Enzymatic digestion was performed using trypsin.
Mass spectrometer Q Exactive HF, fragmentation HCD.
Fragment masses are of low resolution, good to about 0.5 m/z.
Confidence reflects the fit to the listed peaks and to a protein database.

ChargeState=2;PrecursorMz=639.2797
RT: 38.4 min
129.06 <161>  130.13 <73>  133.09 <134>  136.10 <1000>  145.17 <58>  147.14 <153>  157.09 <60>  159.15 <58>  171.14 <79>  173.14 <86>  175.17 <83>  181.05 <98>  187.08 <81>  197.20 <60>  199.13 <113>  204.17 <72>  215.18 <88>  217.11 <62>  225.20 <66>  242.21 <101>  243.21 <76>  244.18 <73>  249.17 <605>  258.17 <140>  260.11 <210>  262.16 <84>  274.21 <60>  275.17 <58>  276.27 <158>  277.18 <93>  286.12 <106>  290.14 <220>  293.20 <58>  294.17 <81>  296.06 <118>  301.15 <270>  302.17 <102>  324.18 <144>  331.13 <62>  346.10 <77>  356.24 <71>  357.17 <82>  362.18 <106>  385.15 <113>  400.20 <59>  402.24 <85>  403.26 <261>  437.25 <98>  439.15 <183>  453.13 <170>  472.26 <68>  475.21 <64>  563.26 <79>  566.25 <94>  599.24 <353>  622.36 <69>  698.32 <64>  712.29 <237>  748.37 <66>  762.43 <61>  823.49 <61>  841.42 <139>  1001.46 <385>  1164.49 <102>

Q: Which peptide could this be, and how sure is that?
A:
* LYC[+57.0215]ELC[+57.0215]YEK - 0.99

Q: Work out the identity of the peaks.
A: 129.06 (y1-H2O), 136.10 (immonium Y), 147.14 (y1), 249.17 (a2), 258.17 (y2-H2O), 260.11 (b2-NH3), 276.27 (y2), 277.18 (b2), 437.25 (b3), 439.15 (y3), 566.25 (b4), 599.24 (y4), 712.29 (y5), 823.49 (y6-H2O), 841.42 (y6), 1001.46 (y7), 1164.49 (y8)

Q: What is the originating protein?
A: PDZ and LIM domain protein 5 (PDLIM5, Q96HC4), residues 465 to 473.

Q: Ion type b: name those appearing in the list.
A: b2, b3 and b4.

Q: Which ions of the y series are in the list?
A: y1, y2, y3, y4, y5, y6, y7 and y8.

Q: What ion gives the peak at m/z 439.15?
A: The annotation at m/z 439.15 is y3, which stands for the last 3 residues (YEK), charge 1+.